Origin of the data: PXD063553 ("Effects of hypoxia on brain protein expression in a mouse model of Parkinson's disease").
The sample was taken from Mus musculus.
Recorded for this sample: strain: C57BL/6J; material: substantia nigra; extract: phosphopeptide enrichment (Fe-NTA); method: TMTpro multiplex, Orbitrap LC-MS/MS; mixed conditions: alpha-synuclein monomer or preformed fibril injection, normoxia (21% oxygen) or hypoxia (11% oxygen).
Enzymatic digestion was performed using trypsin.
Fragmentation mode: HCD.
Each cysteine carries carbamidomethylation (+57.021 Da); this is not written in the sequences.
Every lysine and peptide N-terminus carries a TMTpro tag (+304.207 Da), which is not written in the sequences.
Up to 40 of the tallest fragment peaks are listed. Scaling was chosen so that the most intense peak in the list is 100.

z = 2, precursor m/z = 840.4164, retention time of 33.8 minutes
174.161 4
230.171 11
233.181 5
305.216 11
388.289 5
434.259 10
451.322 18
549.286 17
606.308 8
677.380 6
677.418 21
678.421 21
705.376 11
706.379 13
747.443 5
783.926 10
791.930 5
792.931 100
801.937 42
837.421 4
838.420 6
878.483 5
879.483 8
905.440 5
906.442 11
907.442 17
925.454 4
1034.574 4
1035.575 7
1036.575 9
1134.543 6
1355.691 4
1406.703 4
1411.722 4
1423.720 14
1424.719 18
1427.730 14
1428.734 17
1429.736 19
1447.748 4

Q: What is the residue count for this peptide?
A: The peptide is 9 residues long.

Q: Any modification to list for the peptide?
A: Yes, it has phosphorylation on S6.

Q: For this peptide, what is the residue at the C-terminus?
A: Lysine [K].

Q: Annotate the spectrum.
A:
| m/z | ion |
|---|---|
| 451.322 | y1 +K |
| 677.418 | y3 +PE |
| 434.259 | b1 +E |
| 549.286 | b2 +D |
| 606.308 | b3 +G |
| 705.376 | b4 +V |
| 905.440 | b6-H3PO4 |
| 677.380 | a4 |
| 305.216 | tag ion |

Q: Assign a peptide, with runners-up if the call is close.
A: EDGVMS[+79.9663]PEK (prob. 99%)

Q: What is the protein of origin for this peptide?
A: Reticulon-4 (Rtn4, Q99P72), residues 339 to 347.

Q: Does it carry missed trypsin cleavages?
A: Count: 0.